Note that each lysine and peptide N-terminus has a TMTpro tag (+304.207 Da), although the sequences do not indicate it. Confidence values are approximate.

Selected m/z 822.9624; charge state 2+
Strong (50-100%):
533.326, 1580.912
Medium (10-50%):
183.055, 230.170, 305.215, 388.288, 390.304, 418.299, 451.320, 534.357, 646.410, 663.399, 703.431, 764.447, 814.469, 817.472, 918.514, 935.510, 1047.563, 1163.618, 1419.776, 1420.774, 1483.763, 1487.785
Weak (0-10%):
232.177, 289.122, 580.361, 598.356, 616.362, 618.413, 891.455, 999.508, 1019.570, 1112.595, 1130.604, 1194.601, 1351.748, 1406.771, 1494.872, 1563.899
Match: LDIGNTEM[Oxidation]K
Match probability: 0.99
Competing matches: none in contention
Chemical formula: C58[13C]14H123N13[15N]4O23S
Calculated mass: 1643.9050 Da
Precursor mass error: +3.2 ppm
Precursor neutral mass: 1643.910 Da
Marked peaks:
mz,ion
451.320,y1
598.356,y2
999.508,y6
1112.595,y7
418.299,b1
533.326,b2
646.410,b3
703.431,b4
817.472,b5
918.514,b6
1047.563,b7
1194.601,b8
534.357,y2-CH4SO
663.399,y3-CH4SO
764.447,y4-CH4SO
935.510,y6-CH4SO
1163.618,y8-CH4SO
1130.604,b8-CH4SO
390.304,a1
618.413,a3
1019.570,a7
305.215,whole tag

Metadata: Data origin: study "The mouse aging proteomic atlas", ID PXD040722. Organism: Mus musculus. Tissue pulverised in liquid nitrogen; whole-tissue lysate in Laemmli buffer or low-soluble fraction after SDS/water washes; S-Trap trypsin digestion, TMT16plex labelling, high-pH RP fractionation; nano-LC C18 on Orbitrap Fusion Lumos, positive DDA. Recorded for this sample: strain: C57BL/6J; genotype: wild type; mixed in run: ages 6, 15, 24 and 30 months. Digestion protease: trypsin. Data were collected on Orbitrap Fusion Lumos.